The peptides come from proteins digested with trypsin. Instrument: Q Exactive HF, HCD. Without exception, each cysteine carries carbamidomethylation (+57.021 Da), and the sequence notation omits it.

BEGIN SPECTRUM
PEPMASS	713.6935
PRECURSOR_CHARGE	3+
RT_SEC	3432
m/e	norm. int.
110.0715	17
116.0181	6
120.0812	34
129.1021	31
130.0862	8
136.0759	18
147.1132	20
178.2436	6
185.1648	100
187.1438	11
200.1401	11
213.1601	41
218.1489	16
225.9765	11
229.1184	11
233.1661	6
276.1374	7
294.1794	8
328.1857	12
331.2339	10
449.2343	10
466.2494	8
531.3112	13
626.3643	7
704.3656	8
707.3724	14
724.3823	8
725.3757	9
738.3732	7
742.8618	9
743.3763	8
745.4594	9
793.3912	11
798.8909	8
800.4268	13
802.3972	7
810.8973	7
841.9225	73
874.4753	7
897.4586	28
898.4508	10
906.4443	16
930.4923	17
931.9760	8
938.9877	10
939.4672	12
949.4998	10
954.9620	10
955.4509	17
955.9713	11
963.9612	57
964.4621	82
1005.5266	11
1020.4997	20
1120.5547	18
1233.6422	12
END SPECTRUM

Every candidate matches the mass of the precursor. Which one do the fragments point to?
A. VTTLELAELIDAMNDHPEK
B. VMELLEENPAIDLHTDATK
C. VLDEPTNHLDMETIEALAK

The answer is C. Tally of matched b and y ions: 2 for A, 2 for B and 17 for C.

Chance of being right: 99%
Fragment ions:
- 147.1132: y1
- 218.1489: y2
- 331.2339: y3
- 531.3112: y5
- 745.4594: y7
- 874.4753: y8
- 1005.5266: y9
- 1120.5547: y10
- 1233.6422: y11
- 742.8618: y13 2+
- 793.3912: y14 2+
- 841.9225: y15 2+
- 963.9612: y17 2+
- 1020.4997: y18 2+
- 213.1601: b2
- 328.1857: b3
- 906.4443: b8
- 129.1021: y1-H2O
- 130.0862: y1-NH3
- 200.1401: y2-H2O
- 954.9620: y17-H2O 2+
- 955.4509: y17-NH3 2+
- 185.1648: a2
- 229.1184: int LD
- 110.0715: Imm-H
- 964.4621: y17 2+ M+1